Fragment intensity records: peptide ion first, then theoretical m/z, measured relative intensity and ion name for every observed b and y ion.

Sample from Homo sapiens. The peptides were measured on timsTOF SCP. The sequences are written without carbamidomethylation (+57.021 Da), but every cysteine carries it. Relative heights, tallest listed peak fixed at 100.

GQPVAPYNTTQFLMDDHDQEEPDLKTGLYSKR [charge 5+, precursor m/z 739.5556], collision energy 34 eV
362.211 73 y6++
382.208 48 b4
390.246 73 y3
412.735 22 y7++
453.246 43 b5
476.782 41 y8++
533.324 100 y9++
550.298 40 b6
553.309 47 y4
639.364 32 y11++
666.393 34 y5
703.886 15 y12++
713.362 30 b7
723.415 38 y6
824.462 52 y7
827.405 38 b8
889.950 10 y15++
928.452 16 b9
952.557 18 y8
958.479 28 y16++
1065.641 8 y9
1157.559 38 b11

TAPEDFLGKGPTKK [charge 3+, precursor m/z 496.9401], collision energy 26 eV
237.158 44 y4++
265.668 45 y5++
270.145 34 b3
275.208 40 y2
473.308 28 y4
488.303 27 y9++
530.330 65 y5
545.816 7 y10++
610.338 57 y11++
658.425 29 y6
658.864 100 y12++
694.383 5 y13++
715.446 27 y7
828.530 37 y8
975.599 22 y9
1090.625 6 y10
1219.668 22 y11

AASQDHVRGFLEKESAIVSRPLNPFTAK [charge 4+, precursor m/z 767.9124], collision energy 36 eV
319.198 66 y3
358.172 63 b4
461.728 61 b9++
522.303 100 y9++
535.262 82 b10++
563.319 51 y5
565.819 98 y10++
591.804 61 b11++
610.258 64 b6
615.354 55 y11++
656.326 48 b12++
671.896 35 y12++
707.414 90 y13++
709.326 54 b7
720.373 78 b13++
750.930 60 y14++
784.894 67 b14++
790.446 74 y7
815.452 58 y15++
828.410 54 b15++
879.499 27 y16++
887.499 73 y8
920.471 66 b17++
944.020 63 y17++
1000.562 75 y18++
1069.517 46 b10
1311.644 22 b12

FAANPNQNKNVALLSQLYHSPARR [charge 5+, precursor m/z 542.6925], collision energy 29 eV
219.113 75 b2
290.150 50 b3
362.204 51 y6++
402.257 66 y3
404.193 45 b4
443.736 100 y7++
499.310 42 y4
500.278 85 y8++
501.246 41 b5
550.268 66 b10++
564.307 19 y9++
586.342 80 y5
599.802 58 b11++
607.823 83 y10++
664.365 37 y11++
720.907 45 y12++
723.401 34 y6
743.347 31 b7
756.426 8 y13++
857.390 19 b8

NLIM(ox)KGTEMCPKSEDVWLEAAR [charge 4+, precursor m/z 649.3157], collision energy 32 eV
228.134 23 b2
317.193 54 y3
341.218 36 b3
373.203 19 y6++
422.737 13 y7++
446.236 100 y4
488.254 15 b4
544.772 15 y9++
559.320 44 y5
616.349 15 b5
652.336 23 y11++
745.399 24 y6
774.418 9 b7
780.877 16 y13++
818.381 29 b14++
844.468 13 y7
875.894 26 b15++
903.460 19 b8
925.428 16 b16++
961.443 17 y16++
1075.010 3 b18++
1175.569 16 y10
1194.532 28 b10
1291.584 16 b11

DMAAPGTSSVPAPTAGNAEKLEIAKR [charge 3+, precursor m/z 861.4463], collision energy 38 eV
247.075 61 b2
318.112 100 b3
374.251 47 y3
389.149 64 b4
487.335 47 y4
616.378 34 y5
644.271 36 b7
729.462 31 y6
731.303 43 b8
749.423 80 y14++
833.468 46 y16++
857.557 32 y7
926.518 74 y18++
1097.595 30 y22++

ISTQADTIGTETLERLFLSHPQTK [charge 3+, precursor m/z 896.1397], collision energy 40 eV
405.727 51 y7++
430.230 40 b4
473.272 100 y4
501.267 73 b5
613.854 60 y10++
616.294 49 b6
697.363 43 y6
810.447 16 y7
830.425 67 b8
849.962 38 y14++
887.447 33 b9
928.997 58 y16++
985.539 18 y17++
1093.576 17 y19++
1129.095 46 y20++

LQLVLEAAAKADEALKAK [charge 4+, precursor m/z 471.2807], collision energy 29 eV
218.150 80 y2
346.245 68 y3
355.234 35 b3
459.329 25 y4
522.806 87 y10++
593.843 100 y12++
658.364 79 y13++
659.409 28 y6
774.436 27 y7
845.473 36 y8
1044.605 67 y10

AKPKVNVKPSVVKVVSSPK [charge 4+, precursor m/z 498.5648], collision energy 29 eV
244.166 50 y2
331.198 21 y3
418.230 31 y4
517.298 73 y5
524.355 35 b5
616.366 50 y6
638.398 36 b6
734.448 100 y14++
783.983 40 y15++
942.598 26 y9

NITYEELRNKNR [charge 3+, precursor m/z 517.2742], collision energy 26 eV
228.134 22 b2
400.746 54 y6++
417.257 25 y3
465.267 48 y7++
529.789 49 y8++
531.300 32 y4
611.320 46 y9++
661.844 100 y10++
718.386 68 y11++

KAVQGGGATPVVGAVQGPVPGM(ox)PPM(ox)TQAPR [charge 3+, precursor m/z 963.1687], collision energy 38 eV
272.172 19 y2
343.209 34 y3
457.232 40 y8++
484.288 22 b5
533.306 21 b12++
561.817 52 b13++
572.315 11 y5
597.336 25 b14++
607.786 100 y11++
646.870 51 b15++
705.847 30 y13++
710.899 19 b16++
734.358 10 y14++
739.410 34 b17++
770.416 9 b9
798.387 15 y15++
816.403 10 y7
837.470 36 b19++
883.440 25 y17++
911.951 20 y18++
913.456 25 y8
961.485 21 y19++
966.537 4 b11
1065.605 29 b12
1122.627 5 b13
1193.664 17 b14
1214.566 4 y11